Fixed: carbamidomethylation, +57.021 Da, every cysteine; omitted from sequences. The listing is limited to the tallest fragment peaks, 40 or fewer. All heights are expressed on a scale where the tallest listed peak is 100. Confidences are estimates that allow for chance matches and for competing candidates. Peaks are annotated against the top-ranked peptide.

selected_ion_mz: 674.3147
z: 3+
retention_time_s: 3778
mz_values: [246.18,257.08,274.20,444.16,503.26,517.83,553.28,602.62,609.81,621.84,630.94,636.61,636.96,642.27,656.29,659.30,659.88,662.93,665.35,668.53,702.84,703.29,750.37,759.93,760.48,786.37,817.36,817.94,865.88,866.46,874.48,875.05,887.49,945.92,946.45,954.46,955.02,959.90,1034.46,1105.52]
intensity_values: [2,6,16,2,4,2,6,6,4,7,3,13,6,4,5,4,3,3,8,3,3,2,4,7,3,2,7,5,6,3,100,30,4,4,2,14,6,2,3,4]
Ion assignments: 750.37 is y7 | 887.49 is y8 +H | 1034.46 is y9 +F | 517.83 is y9++ | 1105.52 is y10 +A | 553.28 is y10++ | 609.81 is y11++ +I | 659.30 is y12++ +V | 702.84 is y13++ +S | 759.93 is y14++ +N | 817.36 is y15++ +D | 874.48 is y16++ +N | 954.46 is y17++ +C | 274.20 is b2 +LC | 503.26 is b4 +ND | 636.61 is b11++ | 786.37 is b7-NH3 | 246.18 is a2
Best match: LCNDNSVIAFHDNSSSIK (confidence 0.99)
Modifications: only the fixed ones
Formula: C84H133N25O31S
Calculated mass: 2019.9320 Da
Mass error: -4.8 ppm
Explained intensity: 63%
Bond coverage: 11 of 17
Observed mass: 2019.922 Da
Order not shown by the fragments: D12-K18

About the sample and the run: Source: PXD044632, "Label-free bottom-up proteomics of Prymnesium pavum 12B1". Taxonomy: Prymnesium parvum. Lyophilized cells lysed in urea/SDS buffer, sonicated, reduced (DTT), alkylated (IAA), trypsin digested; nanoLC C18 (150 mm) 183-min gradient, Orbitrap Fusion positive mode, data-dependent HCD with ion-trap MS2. Sample details: strain: 12B1; material: lyophilized cell pellet; extract: tryptic peptides (urea/SDS lysate). Proteolysis: trypsin. Acquisition: CID on Orbitrap Fusion. The fragment scans are low resolution (about ±0.5 m/z).